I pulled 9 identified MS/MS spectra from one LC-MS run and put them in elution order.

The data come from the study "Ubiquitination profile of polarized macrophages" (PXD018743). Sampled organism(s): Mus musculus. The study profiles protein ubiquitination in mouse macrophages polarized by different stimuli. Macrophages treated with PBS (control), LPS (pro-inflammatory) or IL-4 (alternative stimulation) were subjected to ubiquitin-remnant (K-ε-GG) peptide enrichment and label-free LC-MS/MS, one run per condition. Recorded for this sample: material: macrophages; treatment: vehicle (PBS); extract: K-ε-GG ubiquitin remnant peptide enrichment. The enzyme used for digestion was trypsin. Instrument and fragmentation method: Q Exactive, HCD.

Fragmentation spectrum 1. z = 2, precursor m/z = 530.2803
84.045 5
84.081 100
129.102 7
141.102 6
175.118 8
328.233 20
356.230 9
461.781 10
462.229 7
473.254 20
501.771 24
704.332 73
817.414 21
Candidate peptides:
1. K(+114.04)LNQGTER (firm, 99%)
PTMs: a diglycine remnant of ubiquitin on K1; Chemical formula: C42H74N16O16; Cleavages seen: 4 of 7; Stretches of unproven order: N3-Q4, G5-E7
Ions assigned: immonium E-H2O at 84.045, y(1) at 175.118, a(2) at 328.233, b(2) at 356.230, y(4) at 462.229, y(6) at 704.332, y(7) at 817.414

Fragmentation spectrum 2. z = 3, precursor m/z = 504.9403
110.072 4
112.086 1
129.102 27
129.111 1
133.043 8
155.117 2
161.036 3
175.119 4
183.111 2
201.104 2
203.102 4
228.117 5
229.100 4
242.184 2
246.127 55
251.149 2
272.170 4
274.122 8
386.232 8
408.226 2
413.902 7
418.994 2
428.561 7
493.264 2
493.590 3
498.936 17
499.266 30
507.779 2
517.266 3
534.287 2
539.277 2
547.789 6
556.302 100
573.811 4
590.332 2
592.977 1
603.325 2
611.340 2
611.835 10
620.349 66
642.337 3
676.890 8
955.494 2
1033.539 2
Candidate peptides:
1. C(+57.02)IKPNETK(+114.04)RPR (firm, 99%)
PTMs: carbamidomethylation on C1 and a diglycine remnant of ubiquitin on K8; Chemical formula: C62H109N23O19S; Cleavages seen: 7 of 10; Stretches of unproven order: N5-E6, T7-R9
Ions assigned: immonium R-NH3 at 112.086, a(1) at 133.043, y(1) at 175.119, int. IK at 242.184, a(2) at 246.127, y(2) at 272.170, b(2) at 274.122, y(5)^2+ at 386.232, y(9)^3+ at 413.902, precursor-H2O^3+ at 498.936, b(4) at 499.266, y(7)^2+ at 507.779, y(8)-NH3^2+ at 547.789, y(8)^2+ at 556.302, y(9)-H2O^2+ at 611.340, y(9)-NH3^2+ at 611.835, y(9)^2+ at 620.349, y(10)^2+ at 676.890

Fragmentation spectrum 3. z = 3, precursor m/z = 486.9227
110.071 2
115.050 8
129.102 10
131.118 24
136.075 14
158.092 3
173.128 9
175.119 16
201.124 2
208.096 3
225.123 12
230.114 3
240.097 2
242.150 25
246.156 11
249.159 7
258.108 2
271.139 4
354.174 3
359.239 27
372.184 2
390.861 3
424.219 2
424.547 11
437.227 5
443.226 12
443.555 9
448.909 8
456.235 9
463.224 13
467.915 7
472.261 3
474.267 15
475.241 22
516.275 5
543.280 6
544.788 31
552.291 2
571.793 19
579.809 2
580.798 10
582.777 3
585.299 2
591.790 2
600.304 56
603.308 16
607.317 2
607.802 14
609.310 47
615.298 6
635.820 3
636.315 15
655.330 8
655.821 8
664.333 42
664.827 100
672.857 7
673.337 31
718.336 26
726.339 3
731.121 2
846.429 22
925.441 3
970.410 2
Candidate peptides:
1. IQEK(+114.04)KDEDIAR (good, 95%)
PTMs: a diglycine remnant of ubiquitin on K4; Chemical formula: C60H103N19O23; Cleavages seen: 10 of 10; Stretches of unproven order: none
Ions assigned: y(1)-NH3 at 158.092, y(1) at 175.119, b(2)-NH3 at 225.123, int. QE-CO at 230.114, int. QE-H2O at 240.097, b(2) at 242.150, y(2) at 246.156, int. QE at 258.108, int. EK(+114.04)-H2O at 354.174, y(3) at 359.239, int. EK(+114.04) at 372.184, y(4) at 474.267, y(8)^2+ at 544.788, y(5)-H2O at 585.299, y(9)-H2O^2+ at 600.304, y(5) at 603.308, y(9)^2+ at 609.310, y(10)-H2O^2+ at 664.333, y(10)-NH3^2+ at 664.827, y(10)^2+ at 673.337, y(6) at 718.336, y(7) at 846.429

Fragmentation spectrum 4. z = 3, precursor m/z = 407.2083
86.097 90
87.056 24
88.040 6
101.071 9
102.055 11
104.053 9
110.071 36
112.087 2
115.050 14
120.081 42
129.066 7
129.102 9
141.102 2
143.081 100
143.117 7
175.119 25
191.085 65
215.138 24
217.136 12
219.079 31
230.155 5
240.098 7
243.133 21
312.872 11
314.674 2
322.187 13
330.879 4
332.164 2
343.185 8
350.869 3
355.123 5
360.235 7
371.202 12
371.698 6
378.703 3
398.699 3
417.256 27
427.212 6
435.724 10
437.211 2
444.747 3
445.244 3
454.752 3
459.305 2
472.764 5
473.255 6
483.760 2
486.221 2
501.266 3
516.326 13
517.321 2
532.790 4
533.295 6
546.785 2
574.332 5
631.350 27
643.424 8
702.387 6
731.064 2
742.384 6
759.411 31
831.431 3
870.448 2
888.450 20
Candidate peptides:
1. SMIEQDVK(+114.04)R (firm, 99%)
PTMs: a diglycine remnant of ubiquitin on K8; Chemical formula: C49H86N16O18S; Cleavages seen: 7 of 8; Stretches of unproven order: S1-M2
Ions assigned: immonium L/I at 86.097, immonium D at 88.040, immonium Q at 101.071, immonium E at 102.055, immonium M at 104.053, immonium R-NH3 at 112.087, y(1) at 175.119, a(2) at 191.085, int. IE-CO at 215.138, b(2) at 219.079, int. IE at 243.133, b(3) at 332.164, y(5)-H2O^2+ at 371.202, y(5)-NH3^2+ at 371.698, y(2) at 417.256, y(6)-H2O^2+ at 435.724, int. IEQD at 486.221, y(7)^2+ at 501.266, y(3) at 516.326, y(4) at 631.350, y(5)-NH3 at 742.384, y(5) at 759.411, y(6)-H2O at 870.448, y(6) at 888.450

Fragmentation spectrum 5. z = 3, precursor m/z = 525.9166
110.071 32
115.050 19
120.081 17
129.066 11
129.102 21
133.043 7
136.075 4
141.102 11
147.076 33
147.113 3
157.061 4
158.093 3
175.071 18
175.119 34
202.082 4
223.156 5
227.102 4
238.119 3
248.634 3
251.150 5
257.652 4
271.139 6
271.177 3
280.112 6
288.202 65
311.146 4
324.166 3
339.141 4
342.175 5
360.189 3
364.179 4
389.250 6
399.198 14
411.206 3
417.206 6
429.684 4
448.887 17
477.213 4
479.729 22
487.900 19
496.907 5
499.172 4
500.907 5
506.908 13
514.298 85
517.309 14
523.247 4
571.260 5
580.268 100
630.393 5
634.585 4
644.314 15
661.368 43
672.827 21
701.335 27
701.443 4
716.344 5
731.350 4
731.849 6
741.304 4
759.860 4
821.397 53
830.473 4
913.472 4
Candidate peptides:
1. SSK(+114.04)GGSHC(+57.02)FPELR (firm, 99%)
PTMs: a diglycine remnant of ubiquitin on K3 and carbamidomethylation on C8; Chemical formula: C65H102N22O22S; Cleavages seen: 10 of 12; Stretches of unproven order: P10-E11
Ions assigned: immonium H at 110.071, int. GG at 115.050, immonium F at 120.081, immonium C(cam) at 133.043, a(2) at 147.076, b(2)-H2O at 157.061, y(1)-NH3 at 158.093, b(2) at 175.071, y(1) at 175.119, int. GGS at 202.082, int. PE at 227.102, y(4)^2+ at 257.652, y(2)-NH3 at 271.177, y(2) at 288.202, int. GGSH at 339.141, b(3)-H2O at 399.198, y(6)^2+ at 411.206, b(3) at 417.206, y(7)^2+ at 479.729, y(12)^3+ at 496.907, y(4) at 514.298, y(8)^2+ at 523.247, y(10)-H2O^2+ at 571.260, y(10)^2+ at 580.268, y(5) at 661.368, y(11)^2+ at 701.335, y(6) at 821.397

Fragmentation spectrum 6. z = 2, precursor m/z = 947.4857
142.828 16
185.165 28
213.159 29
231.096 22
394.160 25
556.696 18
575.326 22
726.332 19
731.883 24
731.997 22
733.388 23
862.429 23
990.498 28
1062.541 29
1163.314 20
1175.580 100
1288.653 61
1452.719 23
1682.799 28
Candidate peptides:
1. VITEYLNAQESAK(+114.04)SAR (good, 90%)
PTMs: a diglycine remnant of ubiquitin on K13; Chemical formula: C80H132N24O29; Cleavages seen: 7 of 15; Stretches of unproven order: V1-I2, T3-Y5, N7-A8, S11-A12, K13-R16
Ions assigned: a(2) at 185.165, b(2) at 213.159, int. TE at 231.096, int. TEY at 394.160, y(4) at 575.326, y(6) at 733.388, y(7) at 862.429, y(8) at 990.498, y(10) at 1175.580, y(11) at 1288.653

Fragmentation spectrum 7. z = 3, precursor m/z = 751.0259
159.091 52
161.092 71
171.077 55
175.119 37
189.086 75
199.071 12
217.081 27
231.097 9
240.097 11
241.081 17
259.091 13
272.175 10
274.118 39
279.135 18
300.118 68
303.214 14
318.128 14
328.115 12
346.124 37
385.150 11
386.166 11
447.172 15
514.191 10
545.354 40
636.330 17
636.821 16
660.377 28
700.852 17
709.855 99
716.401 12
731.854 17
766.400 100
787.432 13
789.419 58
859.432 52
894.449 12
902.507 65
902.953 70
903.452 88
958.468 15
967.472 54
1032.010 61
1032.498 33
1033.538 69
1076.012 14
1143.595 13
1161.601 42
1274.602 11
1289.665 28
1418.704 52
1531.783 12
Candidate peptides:
1. TSEESWIEQQMLEDK(+114.04)KR (good, 90%)
2. TSEESWIEQQMLEDKK(+114.04)R (speculative, 5%)
These differ only in where the modification sits.
PTMs: a diglycine remnant of ubiquitin on K15; Chemical formula: C94H151N27O35S; Cleavages seen: 15 of 16; Stretches of unproven order: T1-S2
Ions assigned under the best match: immonium W at 159.091, a(2) at 161.092, b(2)-H2O at 171.077, y(1) at 175.119, b(2) at 189.086, int. SE-H2O at 199.071, int. SE at 217.081, int. EE-CO at 231.097, int. EE-H2O at 241.081, int. EE at 259.091, int. SW at 274.118, b(3)-H2O at 300.118, y(2) at 303.214, b(3) at 318.128, int. SEE-H2O at 328.115, int. SEE at 346.124, int. EQQ at 386.166, b(4) at 447.172, y(3) at 545.354, y(9)-H2O^2+ at 636.330, y(9)-NH3^2+ at 636.821, y(4) at 660.377, y(10)-H2O^2+ at 700.852, y(10)^2+ at 709.855, y(11)^2+ at 766.400, y(5) at 789.419, y(12)^2+ at 859.432, y(13)-NH3^2+ at 894.449, y(6) at 902.507, y(13)^2+ at 902.953, y(13)^2+ M+1 at 903.452, y(14)-H2O^2+ at 958.468, y(14)^2+ at 967.472, y(7) at 1033.538, y(8)-H2O at 1143.595, y(8) at 1161.601, y(9) at 1289.665, y(10) at 1418.704, y(11) at 1531.783

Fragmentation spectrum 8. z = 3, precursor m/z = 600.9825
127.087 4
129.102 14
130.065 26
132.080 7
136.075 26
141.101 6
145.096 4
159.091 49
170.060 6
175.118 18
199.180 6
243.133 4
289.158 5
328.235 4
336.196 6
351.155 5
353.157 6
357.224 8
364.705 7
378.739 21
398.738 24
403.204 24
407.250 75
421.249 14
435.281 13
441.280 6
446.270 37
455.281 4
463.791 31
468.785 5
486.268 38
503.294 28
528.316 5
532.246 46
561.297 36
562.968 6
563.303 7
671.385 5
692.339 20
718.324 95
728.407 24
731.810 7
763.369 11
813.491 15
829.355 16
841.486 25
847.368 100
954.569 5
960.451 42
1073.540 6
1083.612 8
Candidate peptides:
1. RSIEK(+114.04)LLEWENNR (firm, 99%)
PTMs: a diglycine remnant of ubiquitin on K5; Chemical formula: C77H125N25O25; Cleavages seen: 10 of 12; Stretches of unproven order: R1-I3
Ions assigned: immonium W at 159.091, y(1) at 175.118, int. IE at 243.133, y(2) at 289.158, y(5)-NH3^2+ at 351.155, b(3) at 357.224, b(5)^2+ at 364.705, y(3) at 403.204, b(6)^2+ at 421.249, b(7)-H2O^2+ at 468.785, b(4) at 486.268, y(4) at 532.246, y(5) at 718.324, b(5) at 728.407, a(6) at 813.491, y(6)-H2O at 829.355, b(6) at 841.486, y(6) at 847.368, b(7) at 954.569, y(7) at 960.451, y(8) at 1073.540, b(8) at 1083.612

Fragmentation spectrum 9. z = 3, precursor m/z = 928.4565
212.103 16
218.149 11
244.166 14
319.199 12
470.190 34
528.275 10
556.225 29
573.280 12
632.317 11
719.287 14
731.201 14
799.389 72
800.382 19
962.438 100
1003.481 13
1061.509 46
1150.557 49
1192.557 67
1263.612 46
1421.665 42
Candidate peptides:
1. LGK(+114.04)DPNTYFIVGTAMVYPEEAEPK (good, 90%)
PTMs: a diglycine remnant of ubiquitin on K3; Chemical formula: C126H191N29O40S; Cleavages seen: 11 of 23; Stretches of unproven order: L1-D4, P5-Y8, G12-A14, P18-E19, E20-E22, P23-K24
Ions assigned: int. PN at 212.103, y(2) at 244.166, b(4) at 528.275, int. PEEAE at 556.225, y(5) at 573.280, b(10)^2+ at 632.317, y(7) at 799.389, y(8) at 962.438, b(8) at 1003.481, y(9) at 1061.509, b(9) at 1150.557, y(10) at 1192.557, b(10) at 1263.612, y(13) at 1421.665